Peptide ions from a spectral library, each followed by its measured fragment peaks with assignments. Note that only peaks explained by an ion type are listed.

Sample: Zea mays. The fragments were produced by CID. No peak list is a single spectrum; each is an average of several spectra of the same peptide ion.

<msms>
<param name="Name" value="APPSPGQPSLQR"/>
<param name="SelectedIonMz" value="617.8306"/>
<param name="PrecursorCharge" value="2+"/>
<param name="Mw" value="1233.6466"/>
<productMz>353.175 441.734 533.776 573.297 582.303 600.337 608.813 635.305 728.394 785.416 882.467 969.497 1049.530 1066.548</productMz>
<I>100 113 164 36 999 231 63 78 40 79 565 194 38 899</I>
<assignment>"b4" "y8(2+)" "y10(2+)" "y11-H2O(2+)" "y11(2+)" "y5" "precursor-H2O(2+)" "b7" "y6" "y7" "y8" "y9" "y10-NH3" "y10"</assignment>
</msms>
Confidence: 0.99

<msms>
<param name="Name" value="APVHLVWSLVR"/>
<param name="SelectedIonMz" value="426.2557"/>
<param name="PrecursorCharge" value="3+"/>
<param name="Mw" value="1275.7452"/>
<productMz>251.143 257.153 334.185 370.243 387.268 405.219 447.264 449.282 456.280 474.295 490.310 491.305 492.301 505.292 518.300 546.332 589.373 603.353 617.366 643.349 660.371 759.442 872.524 1009.576 1108.641</productMz>
<I>69 104 188 30 108 257 185 36 77 693 164 77 37 290 247 182 37 121 216 88 999 474 329 51 51</I>
<assignment>"internal HL" "y2-NH3" "internal PVH" "y3-NH3" "y3" "b4" "internal PVHL" "internal VHLV" "y4-H2O" "y4" "a5" "a5 iso1" "a5 iso2" "y8(2+)" "b5" "internal PVHLV" "a6" "y10(2+)" "b6" "y5-NH3" "y5" "y6" "y7" "y8" "y9"</assignment>
</msms>
Confidence: 0.99